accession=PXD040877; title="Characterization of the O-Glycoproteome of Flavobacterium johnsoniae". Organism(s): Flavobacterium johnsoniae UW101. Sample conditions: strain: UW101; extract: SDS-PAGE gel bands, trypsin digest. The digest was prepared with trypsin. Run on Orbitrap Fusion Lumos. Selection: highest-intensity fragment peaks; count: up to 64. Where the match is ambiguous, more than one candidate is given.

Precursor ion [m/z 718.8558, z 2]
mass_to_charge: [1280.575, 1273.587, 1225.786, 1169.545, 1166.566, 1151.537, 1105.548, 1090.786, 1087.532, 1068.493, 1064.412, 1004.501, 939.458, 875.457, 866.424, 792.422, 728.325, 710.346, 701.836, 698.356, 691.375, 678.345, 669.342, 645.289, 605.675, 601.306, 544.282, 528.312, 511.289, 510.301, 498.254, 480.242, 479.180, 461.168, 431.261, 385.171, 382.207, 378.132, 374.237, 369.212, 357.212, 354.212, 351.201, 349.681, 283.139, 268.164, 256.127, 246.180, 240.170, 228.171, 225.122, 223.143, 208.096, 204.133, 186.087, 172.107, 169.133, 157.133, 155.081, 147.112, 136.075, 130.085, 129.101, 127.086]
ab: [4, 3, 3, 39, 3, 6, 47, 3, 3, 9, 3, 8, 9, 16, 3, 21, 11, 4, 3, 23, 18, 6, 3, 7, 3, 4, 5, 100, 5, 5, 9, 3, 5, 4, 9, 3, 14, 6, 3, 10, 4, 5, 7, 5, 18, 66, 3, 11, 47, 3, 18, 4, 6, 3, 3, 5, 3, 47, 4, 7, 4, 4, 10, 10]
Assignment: (+26)-IQTEM(ox)TYPGQVK (prob. 90%)
Monoisotopic mass: 1435.7017 Da | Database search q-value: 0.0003 | Species: Flavobacterium johnsoniae | Observed mass: 1435.697 Da
Fragment matches: 127.086 (internal PG-CO); 129.101 (y(1)-H2O); 130.085 (y(1)-NH3); 136.075 (immonium Y); 147.112 (y(1)); 155.081 (internal PG); 186.087 (internal GQ); 228.171 (y(2)-H2O); 240.170 (a(2)); 246.180 (y(2)); 268.164 (b(2)); 283.139 (internal PGQ); 351.201 (b(3)-H2O); 357.212 (y(3)-NH3); 369.212 (b(3)); 374.237 (y(3)); 378.132 (internal TEM(ox)); 382.207 (internal PGQV); 431.261 (y(4)); 479.180 (internal TEM(ox)T); 480.242 (b(4)-H2O); 498.254 (b(4)); 511.289 (y(5)-NH3); 528.312 (y(5)); 645.289 (b(5)); 691.375 (y(6)); 710.346 (prec-NH3 2+); 728.325 (b(6)-H2O); 792.422 (y(7)); 875.457 (y(8)-CH4SO); 939.458 (y(8)); 1004.501 (y(9)-CH4SO); 1068.493 (y(9)); 1105.548 (y(10)-CH4SO); 1151.537 (y(10)-H2O); 1169.545 (y(10)); 1280.575 (y(11)-NH3)